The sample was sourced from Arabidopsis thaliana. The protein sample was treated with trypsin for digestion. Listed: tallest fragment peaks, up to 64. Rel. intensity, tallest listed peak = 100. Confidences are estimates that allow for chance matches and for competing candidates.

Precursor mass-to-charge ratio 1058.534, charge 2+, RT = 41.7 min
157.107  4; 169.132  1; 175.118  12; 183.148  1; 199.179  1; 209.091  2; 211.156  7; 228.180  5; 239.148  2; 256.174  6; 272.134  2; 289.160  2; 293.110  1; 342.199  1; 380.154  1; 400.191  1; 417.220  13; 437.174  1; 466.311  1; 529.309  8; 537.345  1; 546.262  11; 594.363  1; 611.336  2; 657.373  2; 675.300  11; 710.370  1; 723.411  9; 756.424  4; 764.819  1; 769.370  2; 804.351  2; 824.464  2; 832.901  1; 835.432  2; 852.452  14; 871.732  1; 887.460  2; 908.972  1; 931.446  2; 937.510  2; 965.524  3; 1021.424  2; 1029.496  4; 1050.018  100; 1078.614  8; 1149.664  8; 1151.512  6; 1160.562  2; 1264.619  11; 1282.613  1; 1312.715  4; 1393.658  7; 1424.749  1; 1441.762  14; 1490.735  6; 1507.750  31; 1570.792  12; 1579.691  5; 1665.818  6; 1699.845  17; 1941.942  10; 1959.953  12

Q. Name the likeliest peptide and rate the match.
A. RVPLAGEELIAYEEEQNR (99%)

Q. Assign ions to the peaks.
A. 157.107 [y1-H2O] | 175.118 [y1] | 228.180 [a2] | 239.148 [b2-NH3] | 256.174 [b2] | 272.134 [y2-NH3] | 289.160 [y2] | 293.110 [internal YE] | 400.191 [y3-NH3] | 417.220 [y3] | 466.311 [b4] | 537.345 [b5] | 546.262 [y4] | 594.363 [b6] | 675.300 [y5] | 723.411 [b7] | 804.351 [y6] | 835.432 [b8-NH3] | 852.452 [b8] | 965.524 [b9] | 1021.424 [y8-NH3] | 1050.018 [precursor-NH3^2+] | 1078.614 [b10] | 1149.664 [b11] | 1151.512 [y9] | 1264.619 [y10] | 1312.715 [b12] | 1393.658 [y11] | 1424.749 [b13-NH3] | 1441.762 [b13] | 1570.792 [b14] | 1579.691 [y13] | 1699.845 [b15] | 1941.942 [b17] | 1959.953 [y17]

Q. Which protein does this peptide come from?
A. Cleavage and polyadenylation specificity factor subunit 2 (CPSF100, Q9LKF9), residues 382 to 399 (other genes whose proteins hold it: 2).

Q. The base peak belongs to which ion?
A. The peak at m/z 1050.018 is precursor-NH3^2+: the whole peptide after loss of ammonia.